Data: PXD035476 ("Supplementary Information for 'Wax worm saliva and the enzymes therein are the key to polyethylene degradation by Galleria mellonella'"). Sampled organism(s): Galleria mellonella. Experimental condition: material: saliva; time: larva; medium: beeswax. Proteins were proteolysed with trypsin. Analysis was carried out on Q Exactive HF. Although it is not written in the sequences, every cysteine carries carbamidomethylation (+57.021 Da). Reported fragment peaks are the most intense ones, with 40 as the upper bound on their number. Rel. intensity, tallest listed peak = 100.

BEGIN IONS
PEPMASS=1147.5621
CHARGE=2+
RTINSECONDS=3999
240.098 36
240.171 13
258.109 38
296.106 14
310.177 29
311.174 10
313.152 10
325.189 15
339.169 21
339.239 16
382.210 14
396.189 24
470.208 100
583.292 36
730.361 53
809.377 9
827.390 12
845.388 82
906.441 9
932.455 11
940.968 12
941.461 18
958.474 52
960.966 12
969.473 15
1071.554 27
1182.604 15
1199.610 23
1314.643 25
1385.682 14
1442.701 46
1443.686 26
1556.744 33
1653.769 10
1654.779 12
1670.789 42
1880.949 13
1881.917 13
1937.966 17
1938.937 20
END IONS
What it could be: {"EQVGPINNGADQLIDFICYK": "99%"}
Calculated mass: 2293.1049 Da; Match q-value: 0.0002; Order taken from the database: E1-Q2, P5-I6, Y19-K20
Fragment ions: 470.208 -> y3+, 845.388 -> y6+, 730.361 -> y5+, 958.474 -> y7+, 1442.701 -> y12+, 1670.789 -> y14+, 258.109 -> b2+, 583.292 -> y4+, 240.098 -> b2-H2O+, 1556.744 -> y13+, 310.177 -> y2+, 1071.554 -> y8+, 1314.643 -> y10+, 396.189 -> b4-H2O+, 1199.610 -> y9+, 339.169 -> b3-H2O+, 941.461 -> y16++ iso1, 325.189 -> internal PIN, 969.473 -> y17++, 382.210 -> internal QVGP, 1385.682 -> y11+, 960.966 -> y17-NH3++, 940.968 -> y16++, 1654.779 -> y14-NH3+ iso1, 932.455 -> y16-NH3++, 1653.769 -> y14-NH3+